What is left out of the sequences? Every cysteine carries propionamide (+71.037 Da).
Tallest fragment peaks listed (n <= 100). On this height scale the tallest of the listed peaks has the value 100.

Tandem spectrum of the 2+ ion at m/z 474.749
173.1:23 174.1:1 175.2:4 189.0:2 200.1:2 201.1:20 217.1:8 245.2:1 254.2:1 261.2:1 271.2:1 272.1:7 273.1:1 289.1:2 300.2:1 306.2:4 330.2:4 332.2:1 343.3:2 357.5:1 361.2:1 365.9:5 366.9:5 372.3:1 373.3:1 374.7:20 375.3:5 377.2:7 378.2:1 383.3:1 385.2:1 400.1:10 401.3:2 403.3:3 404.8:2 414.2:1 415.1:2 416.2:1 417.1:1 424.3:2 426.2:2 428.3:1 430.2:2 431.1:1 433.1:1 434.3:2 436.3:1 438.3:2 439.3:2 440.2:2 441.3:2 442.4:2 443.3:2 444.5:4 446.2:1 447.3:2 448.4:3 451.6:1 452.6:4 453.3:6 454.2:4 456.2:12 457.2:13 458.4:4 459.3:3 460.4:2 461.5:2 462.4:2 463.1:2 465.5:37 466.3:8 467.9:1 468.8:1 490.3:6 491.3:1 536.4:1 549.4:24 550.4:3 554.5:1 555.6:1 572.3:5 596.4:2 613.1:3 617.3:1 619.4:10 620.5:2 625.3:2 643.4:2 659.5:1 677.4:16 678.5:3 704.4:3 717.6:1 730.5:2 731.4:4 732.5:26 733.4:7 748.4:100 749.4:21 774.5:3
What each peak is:
y1	175.2
y2	306.2
y3	377.2
y5	549.4
y6	677.4
y7	748.4
y7(2+)	374.7
b2	201.1
b3	272.1
b6	572.3
b8	774.5
y2-NH3	289.1
y7-H2O	730.5
y7-NH3	731.4
b5-H2O	453.3
a2	173.1
parent-H2O(2+)	465.5
y3 isotope	378.2
y5 isotope	550.4
y6 isotope	678.5
y7 isotope	749.4
Possible identities:
1. TVAQATAMR	firm
PTMs: none
Chemical formula: C38H69N13O13S
Theoretical neutral mass: 947.4859 Da
Share of listed intensity explained: 57%
Cleavages seen: 6 of 8
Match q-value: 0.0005
Neutral mass: 947.483 Da
Stretches of unproven order: T1-V2, A5-T6

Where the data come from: The sample: run type: fraction series; organism: Methanosaeta and Candidatus Velamenicoccus archaeovorus (enrichment culture); material: cells; medium: methanogenic medium with limonene as carbon source; fraction: gel slice 01. Proteins were cut into peptides with trypsin. The mass spectrometer used was LTQ Orbitrap Velos, with CID as the fragmentation method. The fragment scans are low resolution (about ±0.5 m/z).